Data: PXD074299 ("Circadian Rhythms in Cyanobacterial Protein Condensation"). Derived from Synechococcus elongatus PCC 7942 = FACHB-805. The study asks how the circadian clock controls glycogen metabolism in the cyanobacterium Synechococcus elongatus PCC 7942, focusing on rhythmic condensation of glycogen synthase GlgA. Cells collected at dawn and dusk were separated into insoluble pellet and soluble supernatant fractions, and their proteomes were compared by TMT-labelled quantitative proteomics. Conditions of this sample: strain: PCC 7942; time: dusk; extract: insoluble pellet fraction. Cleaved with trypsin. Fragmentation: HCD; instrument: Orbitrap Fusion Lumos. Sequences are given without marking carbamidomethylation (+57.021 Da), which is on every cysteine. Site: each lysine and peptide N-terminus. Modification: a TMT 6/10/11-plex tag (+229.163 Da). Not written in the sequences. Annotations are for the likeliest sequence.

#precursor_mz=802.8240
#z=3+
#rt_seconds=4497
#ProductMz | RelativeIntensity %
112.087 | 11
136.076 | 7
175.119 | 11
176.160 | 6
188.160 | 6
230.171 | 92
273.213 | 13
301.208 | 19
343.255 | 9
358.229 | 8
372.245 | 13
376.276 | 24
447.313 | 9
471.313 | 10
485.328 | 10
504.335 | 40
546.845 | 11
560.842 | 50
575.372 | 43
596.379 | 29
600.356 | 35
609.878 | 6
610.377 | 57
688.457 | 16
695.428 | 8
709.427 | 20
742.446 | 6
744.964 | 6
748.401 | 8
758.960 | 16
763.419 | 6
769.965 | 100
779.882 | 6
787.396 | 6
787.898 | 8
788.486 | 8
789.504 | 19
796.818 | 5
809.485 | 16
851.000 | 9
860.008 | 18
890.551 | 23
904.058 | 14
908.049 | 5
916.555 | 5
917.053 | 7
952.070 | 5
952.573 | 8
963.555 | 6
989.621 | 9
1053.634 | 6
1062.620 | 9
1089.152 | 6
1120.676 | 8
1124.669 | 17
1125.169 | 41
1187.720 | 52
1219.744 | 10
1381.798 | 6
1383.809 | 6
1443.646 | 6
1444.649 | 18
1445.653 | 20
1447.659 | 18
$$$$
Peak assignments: [(136.076, "immonium Y"), (230.171, "tag ion"), (273.213, "a1"), (301.208, "b1"), (372.245, "b2"), (376.276, "y1"), (447.313, "y2"), (485.328, "b3"), (504.335, "y3"), (560.842, "b6^2+"), (575.372, "y4"), (600.356, "b4"), (610.377, "b7^2+"), (688.457, "y5"), (709.427, "b9^2+"), (758.960, "b10^2+"), (763.419, "b5"), (789.504, "y6"), (796.818, "p-H2O^3+"), (809.485, "b11^2+"), (851.000, "b12-H2O^2+"), (860.008, "b12^2+"), (890.551, "y7"), (904.058, "y13^2+"), (916.555, "b13^2+"), (917.053, "b13^2+ M+1"), (952.070, "b14^2+"), (952.573, "y14-H2O^2+"), (989.621, "y8"), (1053.634, "y16^2+"), (1120.676, "b6"), (1187.720, "y10"), (1219.744, "b7")]
Peptide: AALDYKVPTVTTIAGAK - 99%
Molecular formula: C102[13C]12H191N22[15N]3O30
Precursor error: -0.0 ppm
Intensity explained: 62%
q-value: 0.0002